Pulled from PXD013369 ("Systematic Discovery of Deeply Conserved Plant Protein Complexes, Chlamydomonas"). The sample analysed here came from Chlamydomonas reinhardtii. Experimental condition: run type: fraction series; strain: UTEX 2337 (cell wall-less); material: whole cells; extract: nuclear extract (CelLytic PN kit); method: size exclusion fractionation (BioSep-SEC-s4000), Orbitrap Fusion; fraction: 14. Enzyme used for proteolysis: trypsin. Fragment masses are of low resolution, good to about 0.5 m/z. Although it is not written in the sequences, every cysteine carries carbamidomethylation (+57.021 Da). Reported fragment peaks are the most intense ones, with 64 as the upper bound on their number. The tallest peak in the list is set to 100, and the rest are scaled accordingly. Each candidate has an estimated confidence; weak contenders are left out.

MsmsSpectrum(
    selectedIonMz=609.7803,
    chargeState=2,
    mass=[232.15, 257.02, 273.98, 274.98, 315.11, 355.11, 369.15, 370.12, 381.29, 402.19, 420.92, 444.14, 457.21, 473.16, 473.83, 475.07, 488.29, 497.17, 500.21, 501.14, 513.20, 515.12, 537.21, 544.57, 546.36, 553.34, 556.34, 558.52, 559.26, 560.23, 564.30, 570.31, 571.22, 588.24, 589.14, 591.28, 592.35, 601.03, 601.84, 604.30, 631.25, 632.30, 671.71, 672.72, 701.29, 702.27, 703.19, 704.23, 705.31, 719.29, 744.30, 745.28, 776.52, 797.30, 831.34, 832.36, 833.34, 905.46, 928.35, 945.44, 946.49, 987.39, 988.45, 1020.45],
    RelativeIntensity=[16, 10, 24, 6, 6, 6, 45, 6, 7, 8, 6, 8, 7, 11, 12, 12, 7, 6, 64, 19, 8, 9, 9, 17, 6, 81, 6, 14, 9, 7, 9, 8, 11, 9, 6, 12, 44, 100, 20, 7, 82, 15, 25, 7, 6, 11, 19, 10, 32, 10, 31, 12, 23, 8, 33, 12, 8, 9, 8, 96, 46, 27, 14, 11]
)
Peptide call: LCNSLMMHGR (prob. 99%)
PTMs: only the fixed ones | Formula: C48H83N17O14S3 | Calculated mass: 1217.5468 Da | Error: -0.6 ppm | Cleavages seen: 8 of 9 | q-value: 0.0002 | Neutral mass: 1217.546 Da
Ions assigned:
232.15	y2
369.15	y3
500.21	y4
631.25	y5
744.30	y6
831.34	y7
945.44	y8
473.16	y8++
553.34	y9++
273.98	b2
588.24	b5
719.29	b6
987.39	b8
928.35	y8-NH3
457.21	b4-H2O
570.31	b5-H2O
571.22	b5-NH3
701.29	b6-H2O
702.27	b6-NH3
601.03	prec-H2O++
501.14	y4 13C
632.30	y5 13C
745.28	y6 13C
946.49	y8 13C
988.45	b8 13C